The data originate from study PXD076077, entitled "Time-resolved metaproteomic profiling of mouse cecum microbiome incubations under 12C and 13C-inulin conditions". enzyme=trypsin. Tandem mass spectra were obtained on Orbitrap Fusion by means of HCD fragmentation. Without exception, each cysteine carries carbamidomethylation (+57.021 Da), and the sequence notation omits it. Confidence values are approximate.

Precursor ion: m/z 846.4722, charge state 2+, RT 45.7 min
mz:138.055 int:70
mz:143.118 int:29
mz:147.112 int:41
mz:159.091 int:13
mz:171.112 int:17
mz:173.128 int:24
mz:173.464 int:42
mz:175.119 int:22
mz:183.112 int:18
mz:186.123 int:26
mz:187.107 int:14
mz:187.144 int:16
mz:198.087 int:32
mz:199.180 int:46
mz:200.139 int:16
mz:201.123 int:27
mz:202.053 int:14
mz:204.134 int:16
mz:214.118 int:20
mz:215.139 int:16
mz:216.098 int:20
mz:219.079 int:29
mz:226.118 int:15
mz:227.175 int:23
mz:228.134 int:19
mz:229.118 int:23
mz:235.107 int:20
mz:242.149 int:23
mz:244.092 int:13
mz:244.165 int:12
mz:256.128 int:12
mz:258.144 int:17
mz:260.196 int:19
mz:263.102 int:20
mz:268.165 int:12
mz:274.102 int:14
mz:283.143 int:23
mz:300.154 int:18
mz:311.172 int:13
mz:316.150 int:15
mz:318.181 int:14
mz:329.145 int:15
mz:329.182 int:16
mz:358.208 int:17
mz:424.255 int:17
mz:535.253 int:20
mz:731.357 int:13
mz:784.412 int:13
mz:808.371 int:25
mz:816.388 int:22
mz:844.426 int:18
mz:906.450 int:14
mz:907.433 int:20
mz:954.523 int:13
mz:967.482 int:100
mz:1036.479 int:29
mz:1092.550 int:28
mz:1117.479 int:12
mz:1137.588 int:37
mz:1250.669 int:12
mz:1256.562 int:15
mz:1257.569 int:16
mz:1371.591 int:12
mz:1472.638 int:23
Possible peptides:
1. LLQSLGIPEELHQSK: 90%
Calculated mass: 1690.9254 Da
Precursor error: +2.6 ppm
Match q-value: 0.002
Observed mass: 1690.930 Da
Stretches of unproven order: Q3-S4, G6-I7, P8-S14
Peak labels: y1 = 147.11, a2 = 199.18, b2 = 227.18, b4-H2O = 424.26, y8 = 967.48, y10 = 1137.59, y11 = 1250.67